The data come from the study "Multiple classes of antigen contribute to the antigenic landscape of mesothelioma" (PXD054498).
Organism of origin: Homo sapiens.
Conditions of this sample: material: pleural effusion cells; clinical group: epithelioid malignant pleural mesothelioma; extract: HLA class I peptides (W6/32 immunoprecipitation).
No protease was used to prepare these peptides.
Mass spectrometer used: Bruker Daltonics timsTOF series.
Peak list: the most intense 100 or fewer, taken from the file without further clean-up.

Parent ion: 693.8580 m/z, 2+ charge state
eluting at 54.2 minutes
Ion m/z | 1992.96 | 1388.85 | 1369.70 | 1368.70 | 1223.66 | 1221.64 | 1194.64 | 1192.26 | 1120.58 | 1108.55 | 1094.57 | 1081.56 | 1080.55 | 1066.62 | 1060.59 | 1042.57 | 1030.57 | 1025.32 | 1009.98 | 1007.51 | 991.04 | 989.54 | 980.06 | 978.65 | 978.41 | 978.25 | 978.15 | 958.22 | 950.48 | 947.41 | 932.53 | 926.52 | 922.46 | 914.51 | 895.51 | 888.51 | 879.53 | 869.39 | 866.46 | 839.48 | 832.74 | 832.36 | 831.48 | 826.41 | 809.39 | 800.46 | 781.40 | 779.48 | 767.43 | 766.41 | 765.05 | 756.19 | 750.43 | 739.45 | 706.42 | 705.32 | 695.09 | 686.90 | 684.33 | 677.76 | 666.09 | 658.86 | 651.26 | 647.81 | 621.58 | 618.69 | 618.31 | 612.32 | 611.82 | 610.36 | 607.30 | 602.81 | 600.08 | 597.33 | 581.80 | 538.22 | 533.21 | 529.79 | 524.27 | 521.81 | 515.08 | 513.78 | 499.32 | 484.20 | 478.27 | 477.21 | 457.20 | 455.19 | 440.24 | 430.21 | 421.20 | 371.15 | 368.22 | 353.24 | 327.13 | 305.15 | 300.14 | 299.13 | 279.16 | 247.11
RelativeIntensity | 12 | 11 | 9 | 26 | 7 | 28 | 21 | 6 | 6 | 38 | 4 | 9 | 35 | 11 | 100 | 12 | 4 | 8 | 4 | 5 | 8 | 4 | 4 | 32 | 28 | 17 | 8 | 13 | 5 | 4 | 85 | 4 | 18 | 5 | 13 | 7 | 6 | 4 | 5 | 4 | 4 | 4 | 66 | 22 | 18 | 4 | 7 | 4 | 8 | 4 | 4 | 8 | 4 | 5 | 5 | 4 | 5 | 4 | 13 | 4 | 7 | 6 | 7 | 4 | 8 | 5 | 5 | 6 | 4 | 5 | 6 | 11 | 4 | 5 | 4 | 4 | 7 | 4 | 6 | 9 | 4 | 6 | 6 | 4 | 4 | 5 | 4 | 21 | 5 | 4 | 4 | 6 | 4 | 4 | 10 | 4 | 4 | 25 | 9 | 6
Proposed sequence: YYQTPRLWLF
Assignment confidence: near certain
Calculated mass: 1385.7132 Da | Precursor mass error: -8.5 ppm | Explained intensity: 48% | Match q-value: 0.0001 | Protein match: Ubiquitin-like-conjugating enzyme ATG3 (ATG3, Q9NT62) | Residues: 209-218 | Protein's organism: Homo sapiens | Measured neutral mass: 1385.701 Da | Order taken from the database: P5-R6
Fragment matches:
y2 279.16
a2 299.13
a2 M+1 300.14
b2 327.13
b3 455.19
b4-H2O 538.22
b9-NH3++ 602.81
y9++ 612.32
a6 781.40
b6 809.39
y6 831.48
y7-H2O 914.51
b7 922.46
y7 932.53
y8-H2O 1042.57
y8 1060.59
a8 1080.55
a8 M+1 1081.56
b8 1108.55
b9 1221.64
y9 1223.66